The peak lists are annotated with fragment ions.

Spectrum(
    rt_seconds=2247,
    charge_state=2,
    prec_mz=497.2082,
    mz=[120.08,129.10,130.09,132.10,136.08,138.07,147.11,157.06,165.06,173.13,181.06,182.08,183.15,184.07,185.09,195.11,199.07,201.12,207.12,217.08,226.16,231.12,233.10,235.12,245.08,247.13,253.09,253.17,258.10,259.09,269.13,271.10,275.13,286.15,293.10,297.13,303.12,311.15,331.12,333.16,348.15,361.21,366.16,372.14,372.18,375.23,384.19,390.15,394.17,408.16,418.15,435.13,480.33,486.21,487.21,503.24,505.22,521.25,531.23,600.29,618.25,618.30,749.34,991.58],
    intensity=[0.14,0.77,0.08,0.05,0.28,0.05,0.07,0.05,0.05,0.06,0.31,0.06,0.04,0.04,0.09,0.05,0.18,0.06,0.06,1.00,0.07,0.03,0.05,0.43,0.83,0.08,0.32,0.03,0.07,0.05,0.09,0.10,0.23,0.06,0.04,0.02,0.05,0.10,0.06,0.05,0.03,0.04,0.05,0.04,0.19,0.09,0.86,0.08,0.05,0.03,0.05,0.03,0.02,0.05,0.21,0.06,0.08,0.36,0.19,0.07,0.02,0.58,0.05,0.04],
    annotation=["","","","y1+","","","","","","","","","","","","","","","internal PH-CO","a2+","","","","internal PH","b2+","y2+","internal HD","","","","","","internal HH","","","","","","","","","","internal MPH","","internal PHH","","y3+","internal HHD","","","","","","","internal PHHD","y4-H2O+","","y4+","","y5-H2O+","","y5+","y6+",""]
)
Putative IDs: {"DEMPHHDL": 0.99}
Chemical formula: C41H60N12O15S | Precursor error: -0.3 ppm | Intensity explained: 58% | Bond coverage: 6 of 7 | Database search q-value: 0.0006 | Source protein: Tensin-3 (TNS3, Q68CZ2) | Taxon: Homo sapiens | Neutral mass: 992.402 Da

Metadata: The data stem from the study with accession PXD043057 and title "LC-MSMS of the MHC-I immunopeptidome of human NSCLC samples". Sample: Homo sapiens. Undigested sample; no protease applied. The data come from orbitrap.